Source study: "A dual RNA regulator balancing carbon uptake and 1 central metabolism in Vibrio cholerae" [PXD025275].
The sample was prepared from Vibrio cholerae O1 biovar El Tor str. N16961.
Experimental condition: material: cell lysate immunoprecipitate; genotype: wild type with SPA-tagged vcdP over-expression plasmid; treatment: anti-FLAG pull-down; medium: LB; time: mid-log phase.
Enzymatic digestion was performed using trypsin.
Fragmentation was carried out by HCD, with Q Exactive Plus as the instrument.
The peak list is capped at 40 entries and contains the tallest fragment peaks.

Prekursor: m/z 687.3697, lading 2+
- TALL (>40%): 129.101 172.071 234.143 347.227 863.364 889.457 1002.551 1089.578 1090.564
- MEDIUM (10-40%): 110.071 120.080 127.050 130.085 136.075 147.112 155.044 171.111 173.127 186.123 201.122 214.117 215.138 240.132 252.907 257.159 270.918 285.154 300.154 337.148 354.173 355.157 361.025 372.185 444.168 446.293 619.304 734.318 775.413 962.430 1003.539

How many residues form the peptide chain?
It contains 13 residues.

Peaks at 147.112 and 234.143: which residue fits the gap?
gap=87.031; residue=serine (S); residue mass=87.032

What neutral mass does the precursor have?
Mass (neutral) 1372.725 Da, computed as (m/z − 1.00728) × 2.

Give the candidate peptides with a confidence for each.
GNISLNDDVVISK - confident

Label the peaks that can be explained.
129.101 (y1-H2O), 130.085 (y1-NH3), 147.112 (y1), 155.044 (b2-NH3), 172.071 (b2), 173.127 (internal-IS-CO), 201.122 (internal-IS), 234.143 (y2), 257.159 (a3), 285.154 (b3), 347.227 (y3), 354.173 (b4-H2O), 355.157 (b4-NH3), 372.185 (b4), 444.168 (internal-NDDV), 446.293 (y4), 775.413 (y7), 889.457 (y8), 1089.578 (y10)

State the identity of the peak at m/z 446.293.
The annotation at m/z 446.293 is y4, which stands for the last 4 residues (VISK), charge 1+.